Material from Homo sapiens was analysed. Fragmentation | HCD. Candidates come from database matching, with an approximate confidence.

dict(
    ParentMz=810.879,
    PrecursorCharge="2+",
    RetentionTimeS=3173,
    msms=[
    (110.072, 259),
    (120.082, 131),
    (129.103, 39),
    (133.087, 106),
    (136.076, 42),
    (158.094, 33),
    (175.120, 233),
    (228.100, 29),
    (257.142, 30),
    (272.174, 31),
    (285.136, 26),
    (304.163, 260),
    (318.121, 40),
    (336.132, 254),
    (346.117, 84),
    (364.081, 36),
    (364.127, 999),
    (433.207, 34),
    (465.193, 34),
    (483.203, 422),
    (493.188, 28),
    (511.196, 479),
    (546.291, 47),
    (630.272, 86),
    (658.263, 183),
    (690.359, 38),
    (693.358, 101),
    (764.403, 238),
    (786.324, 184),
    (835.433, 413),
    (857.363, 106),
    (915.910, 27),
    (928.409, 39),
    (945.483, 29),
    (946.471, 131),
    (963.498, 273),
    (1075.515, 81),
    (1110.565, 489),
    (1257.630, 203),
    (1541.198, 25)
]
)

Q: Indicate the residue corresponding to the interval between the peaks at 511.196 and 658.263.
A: It works out to 147.067, which fits phenylalanine (F) (residue mass 147.068).

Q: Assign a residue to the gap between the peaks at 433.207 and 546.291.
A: The two peaks differ by 113.084; this matches leucine or isoleucine (L/I), residue mass 113.084.

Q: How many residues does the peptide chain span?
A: 13 residues in total.

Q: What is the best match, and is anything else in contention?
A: {"[-17.0265]-QDHFFQAAFLEER": "very strong"}

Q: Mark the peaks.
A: 175.12 = y1; 304.16 = y2; 433.21 = y3; 546.29 = y4; 693.36 = y5; 764.40 = y6; 835.43 = y7; 963.50 = y8; 1110.57 = y9; 1257.63 = y10; 364.13 = b3; 511.20 = b4; 658.26 = b5; 786.32 = b6; 857.36 = b7; 928.41 = b8; 158.09 = y1-NH3; 945.48 = y8-H2O; 946.47 = y8-NH3; 346.12 = b3-H2O; 493.19 = b4-H2O; 336.13 = a3; 483.20 = a4; 630.27 = a5; 257.14 = HF-CO internal; 285.14 = HF internal; 110.07 = immonium H; 120.08 = immonium F